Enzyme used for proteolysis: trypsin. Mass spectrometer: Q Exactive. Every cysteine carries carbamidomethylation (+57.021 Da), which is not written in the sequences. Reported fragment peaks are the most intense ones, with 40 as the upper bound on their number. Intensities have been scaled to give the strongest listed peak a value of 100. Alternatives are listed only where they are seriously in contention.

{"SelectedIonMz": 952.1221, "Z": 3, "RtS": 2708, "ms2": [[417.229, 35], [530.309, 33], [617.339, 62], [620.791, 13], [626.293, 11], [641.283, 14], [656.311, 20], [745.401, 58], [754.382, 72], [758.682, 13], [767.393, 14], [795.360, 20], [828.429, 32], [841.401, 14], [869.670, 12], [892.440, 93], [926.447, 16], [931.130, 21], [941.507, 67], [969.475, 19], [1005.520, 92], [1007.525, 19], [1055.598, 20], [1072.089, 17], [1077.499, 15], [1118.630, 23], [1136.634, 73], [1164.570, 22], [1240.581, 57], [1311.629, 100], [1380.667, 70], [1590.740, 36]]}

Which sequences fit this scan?
KDDPNAISQAEAAYDM[Oxidation]LLM[Oxidation]QSLNQR
Match probability: 0.99

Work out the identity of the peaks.
- b13, 1311.629
- y7, 892.440
- y8, 1005.520
- b7, 754.382
- y11, 1380.667
- y5, 617.339
- y6, 745.401
- b12, 1240.581
- y4, 530.309
- b13 2+, 656.311
- b15 2+, 795.360
- b9, 969.475
- b6, 641.283
- b8, 841.401
- b12 2+, 620.791

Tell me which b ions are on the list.
b6, b7, b8, b9, b12, b13 and b15.

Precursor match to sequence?
The calculated m/z equals 952.1164; accordingly, the error equals +6.0 ppm.